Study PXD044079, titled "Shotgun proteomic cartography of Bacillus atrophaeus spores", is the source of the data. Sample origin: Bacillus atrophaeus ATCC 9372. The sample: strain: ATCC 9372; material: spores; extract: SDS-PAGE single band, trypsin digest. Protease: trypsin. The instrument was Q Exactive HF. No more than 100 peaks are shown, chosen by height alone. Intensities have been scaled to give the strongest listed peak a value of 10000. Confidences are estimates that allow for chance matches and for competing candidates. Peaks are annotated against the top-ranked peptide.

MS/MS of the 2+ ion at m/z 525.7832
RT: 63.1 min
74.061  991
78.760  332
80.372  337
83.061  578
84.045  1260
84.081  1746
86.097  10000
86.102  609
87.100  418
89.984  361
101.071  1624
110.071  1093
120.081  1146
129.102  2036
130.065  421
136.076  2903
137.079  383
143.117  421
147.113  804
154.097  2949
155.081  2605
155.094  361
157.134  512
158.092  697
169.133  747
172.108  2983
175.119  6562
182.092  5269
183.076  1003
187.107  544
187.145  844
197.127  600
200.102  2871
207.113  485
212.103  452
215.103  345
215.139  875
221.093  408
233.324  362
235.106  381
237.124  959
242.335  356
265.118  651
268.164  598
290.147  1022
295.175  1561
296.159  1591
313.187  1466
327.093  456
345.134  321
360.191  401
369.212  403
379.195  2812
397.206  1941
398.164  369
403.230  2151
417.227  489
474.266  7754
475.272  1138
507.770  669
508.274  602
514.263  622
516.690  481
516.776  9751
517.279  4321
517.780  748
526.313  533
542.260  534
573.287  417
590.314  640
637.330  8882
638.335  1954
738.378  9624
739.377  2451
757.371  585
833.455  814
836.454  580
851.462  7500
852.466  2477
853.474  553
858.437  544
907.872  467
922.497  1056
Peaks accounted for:
- y1 +R, 175.119
- y2 +D, 290.147
- y3 +L, 403.230
- y4 +A, 474.266
- y5 +Y, 637.330
- y6 +T, 738.378
- y7 +L, 851.462
- y8 +A, 922.497
- b2 +QA, 200.102
- b3 +L, 313.187
- y1-NH3, 158.092
- y7-H2O, 833.455
- y7-H2O(2+), 417.227
- b2-H2O, 182.092
- b2-NH3, 183.076
- b3-H2O, 295.175
- b3-NH3, 296.159
- b4-NH3, 397.206
- b8-H2O, 858.437
- a1, 101.071
- a2, 172.108
- precursor-H2O(2+), 516.776
- LT-CO internal, 187.145
- LT-H2O internal, 197.127
- YA-CO internal, 207.113
- LT internal, 215.139
- YA internal, 235.106
- TY-CO internal, 237.124
- TY internal, 265.118
- imm(T), 74.061
- imm(Q-NH3), 84.045
- imm(L/I), 86.097
- imm(Y), 136.076
- imm(L/I) iso1, 87.100
- imm(Y) iso1, 137.079
- y4 iso1, 475.272
- precursor-H2O(2+) iso1, 517.279
- precursor-H2O(2+) iso2, 517.780
- y5 iso1, 638.335
- y6 iso1, 739.377
- y7 iso1, 852.466
- y7 iso2, 853.474
Putative peptide: QALTYALDR - 99%
PTMs: none
Calculated monoisotopic mass: 1049.5506 Da
Precursor error: +1.2 ppm
Backbone bonds with an ion: 8 of 8
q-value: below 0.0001
Source protein: AppA (BATR1942_03325, A0ABM5LVI0)
Protein's organism: Bacillus atrophaeus
Observed mass: 1049.552 Da
Order not shown by the fragments: none